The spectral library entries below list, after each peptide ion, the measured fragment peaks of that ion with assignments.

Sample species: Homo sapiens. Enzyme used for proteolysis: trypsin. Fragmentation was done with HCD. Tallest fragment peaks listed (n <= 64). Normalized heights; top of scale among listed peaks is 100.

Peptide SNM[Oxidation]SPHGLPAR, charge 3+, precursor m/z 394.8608
84.045  3.9
84.082  14.0
86.097  100.0 imm(L/I)
87.056  1.8 imm(N)
101.072  2.0
102.056  3.0
110.072  9.3 imm(H)
112.088  2.5 imm(R-NH3)
115.051  1.8
120.082  3.6
129.103  16.5
130.087  7.6
136.076  2.4
141.066  3.6
143.118  5.0
147.113  14.7
157.134  45.0
159.077  4.4
166.062  2.1
171.113  4.6
175.120  10.3 y1
183.114  1.8
185.057  1.7 b2-NH3
185.092  3.1
185.129  29.5
185.165  2.6
187.072  4.2
187.145  1.8
201.124  3.7
213.087  2.4
218.151  3.5
229.119  6.5
230.150  4.3
248.161  24.2
281.144  1.9
303.163  2.6
325.692  5.6 y6²⁺
326.189  2.6
329.181  1.9
330.683  1.9
338.183  3.5
343.210  6.4 y3
358.163  3.3
359.195  9.2
363.202  4.6
374.216  3.6 y7²⁺
377.206  8.0
408.728  2.5 y8-H2O²⁺
459.212  2.0
488.232  5.8
491.250  2.3 y9²⁺
505.303  4.2
506.247  17.1
513.313  6.1 y5
538.300  4.6
575.287  3.4
585.339  2.2
587.309  2.1
604.370  4.2
605.316  51.8
642.358  1.8
652.344  3.0
658.345  2.0
676.353  44.0
P(correct): 99%

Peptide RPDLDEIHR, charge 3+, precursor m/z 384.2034
84.045  17.4 imm(E-H2O)
84.082  18.5
86.097  100.0 imm(L/I)
88.040  14.7 imm(D)
101.072  4.2
102.056  23.5 imm(E)
110.072  37.3 imm(H)
112.088  8.8 imm(R-NH3)
120.081  48.7
129.066  3.2
129.103  20.4
130.087  12.0
136.076  22.4
147.113  13.4
152.057  2.7
156.593  12.0 y2²⁺
157.110  4.7 y1-H2O
158.092  4.7 y1-NH3
166.087  3.0
175.120  38.5 y1
177.102  3.8
197.129  3.9
200.104  17.2
201.125  4.6
204.134  2.8
213.135  7.8 y3²⁺
215.140  3.5
223.157  4.8 int. IH-CO
226.120  3.7
233.166  4.1
246.156  2.9
249.159  3.0
251.151  7.8 int. IH
253.179  9.7
254.161  6.5 b2
262.151  2.7
268.651  11.2 y4-H2O²⁺
277.656  2.7 y4²⁺
278.157  3.8
278.659  8.1
288.204  15.0
294.168  4.3 y2-H2O
312.179  34.5 y2
327.187  7.3
365.831  5.6
366.184  3.8
369.189  33.8 b3
409.222  3.1
425.263  15.8 y3
450.243  3.0
482.272  10.5 b4
488.285  3.9
492.225  3.8
517.302  3.0
536.296  5.4 y4-H2O
554.306  10.1 y4
563.266  5.4
580.277  2.9 b5-NH3
597.300  27.1 b5
603.311  3.6
620.284  13.3
669.334  6.7 y5
698.344  4.8 a6
726.343  15.5 b6
P(correct): 99%

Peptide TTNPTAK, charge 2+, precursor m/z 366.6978
56.050  12.9
60.045  9.5
70.066  36.3 imm(P)
72.082  15.0
74.061  56.0 a1
84.045  22.3
84.082  54.7 imm(K-NH3)
86.097  100.0
87.056  17.3 imm(N)
88.040  7.4
100.076  15.3
101.072  22.1
102.056  12.5
110.072  10.1
112.051  22.5
112.088  10.0
115.087  19.6
116.071  9.0
127.087  7.9
129.103  50.9 y1-H2O
130.087  61.6 y1-NH3
143.082  15.7
145.098  26.1
147.113  47.5 y1
155.082  13.5
157.098  15.7
157.135  5.7
158.093  5.6
159.077  6.5
161.092  8.8
173.093  16.9
175.105  22.9
175.120  15.4
183.113  13.0
185.093  10.8 b2-H2O
189.088  8.7
200.140  6.3 y2-H2O
203.103  17.0 b2
204.135  7.2
211.108  6.3
212.105  10.8
218.151  14.4 y2
226.120  5.7
230.113  7.9
254.870  8.6
271.651  7.0
274.149  6.4
304.163  5.5
326.160  6.0
327.606  5.5
330.817  13.8
331.200  13.2
333.178  16.0
335.172  8.8
348.828  26.4
358.700  5.6
416.253  24.8 y4
432.247  14.2
504.251  10.4
529.300  5.9
530.297  16.4 y5
543.281  13.4
547.290  7.0
618.298  9.0
P(correct): 95%

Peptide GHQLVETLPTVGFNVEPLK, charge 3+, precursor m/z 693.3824
147.113  37.4 y1
155.082  22.7
169.134  15.1
171.113  23.7
173.129  25.9
175.120  63.2
177.102  21.2
181.098  28.2
183.150  14.6
185.165  14.6
199.108  24.3
201.124  29.2
211.145  13.9
226.120  15.3
229.118  16.7
233.165  48.6
235.144  14.8
251.151  12.8
263.139  16.8
323.145  23.2 b3
338.183  33.3
351.183  69.7
357.251  50.3 y3
414.216  15.1
434.109  16.0
436.232  21.0 b4
460.254  16.1
485.291  12.3
486.294  14.6 y4
513.286  13.5
535.303  19.5 b5
547.287  32.3
600.832  15.8 y11²⁺
601.342  17.1
604.306  86.9
632.670  12.6
664.345  14.8 b6
676.350  25.4
680.344  14.9
683.347  12.8
691.355  14.1
699.410  13.4 y6
701.360  100.0
718.704  28.5
742.379  13.3
747.380  37.6 b14²⁺
749.373  12.5
765.394  32.1 b7
789.435  18.0
805.422  13.6
844.435  19.3
846.479  13.9 y7
849.389  20.2
853.475  16.0
860.468  32.3 b8-H2O
878.477  24.9 b8
903.500  63.3 y8
910.982  55.8
962.482  12.4
1002.569  25.6 y9
1075.610  24.9
1103.621  21.2 y10
1113.586  18.1
1200.663  31.7 y11
P(correct): 99%

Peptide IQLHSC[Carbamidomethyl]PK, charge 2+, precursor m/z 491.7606
69.071  3.0
70.066  24.8 imm(P)
72.082  7.9
74.061  5.7
84.045  5.8 imm(Q-NH3)
84.082  27.6 imm(K-NH3)
86.097  100.0 imm(L/I)
87.056  4.4
88.040  4.1
101.072  4.3 imm(Q)
102.056  5.0
110.072  32.0 imm(H)
112.051  2.2
120.082  4.4
129.103  27.3 y1-H2O
130.087  9.5 y1-NH3
131.118  20.9
136.076  5.2
143.082  3.2
147.113  17.5 y1
148.061  3.0
166.062  4.0
171.077  3.2
175.120  7.0
186.124  2.3
197.129  2.7
204.135  2.4
208.096  2.5
214.155  4.3 a2
216.134  2.5
223.156  2.2 int. LH-CO
224.140  2.1 b2-H2O
225.124  9.8 b2-NH3
226.156  4.6 y2-H2O
231.098  2.7
234.146  3.6
235.120  7.8
242.151  29.5 b2
244.166  16.6 y2
251.151  5.6 int. LH
258.144  4.0
260.198  2.5
292.130  2.2
301.130  4.6
314.648  8.3 y5²⁺
336.677  5.3
362.183  3.1 y6-H2O²⁺
371.190  6.6 y6²⁺
385.129  4.0 int. HSC[Carbamidomethyl]
398.183  2.3
404.198  8.1 y3
417.702  3.2
426.215  12.8 y7-H2O²⁺
426.708  20.7 y7-NH3²⁺
435.221  3.1 y7²⁺
438.238  4.7
473.232  5.9
474.242  6.6
498.211  3.4 int. LHSC[Carbamidomethyl]
610.283  2.6 y5-H2O
628.289  15.7 y5
672.352  4.8
741.374  18.5 y6
869.433  2.4 y7
P(correct): 99%

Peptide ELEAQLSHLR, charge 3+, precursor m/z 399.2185
84.045  32.6 imm(E-H2O)
84.082  13.2
86.097  100.0 imm(L/I)
87.056  2.5
89.072  5.1
101.072  15.3 imm(Q)
102.056  30.8 a1
110.072  15.5 imm(H)
112.088  2.4 imm(R-NH3)
120.081  19.2
129.066  9.5
129.103  13.2
130.087  6.4
136.076  4.2
141.066  7.1
143.118  3.7
147.113  9.9
155.082  12.5
157.134  2.4
158.093  2.5 y1-NH3
169.134  5.8
171.113  3.7
173.093  6.6
173.129  3.4 int. LS-CO
175.120  25.7 y1
183.077  14.0
183.150  3.2
197.129  66.5
199.181  3.3
200.104  16.5 int. AQ
201.125  6.1 int. LS
204.135  2.4
213.136  8.1 y3²⁺
215.140  23.4 a2
225.099  3.1 int. SH
225.124  10.9 b2-H2O
226.121  2.3
243.134  4.2 b2
256.651  11.7 y4²⁺
288.204  15.0 y2
311.136  18.0 int. EAQ-H2O
313.193  7.8 y5²⁺
314.688  14.6
326.174  2.5
329.147  4.3 int. EAQ
354.169  3.3 b3-H2O
368.218  12.3 y6-H2O²⁺
368.711  25.9 y6-NH3²⁺
395.223  8.4
412.741  6.7 y7²⁺
425.264  14.6 y3
432.248  8.3
442.243  2.8
459.745  5.4
468.259  11.8 y8-H2O²⁺
477.264  2.9 y8²⁺
512.296  39.2 y4
531.318  2.8
557.298  2.7
625.380  30.7 y5
628.365  5.6
685.387  9.2
736.413  3.5 y6-NH3
753.439  5.5 y6
P(correct): 99%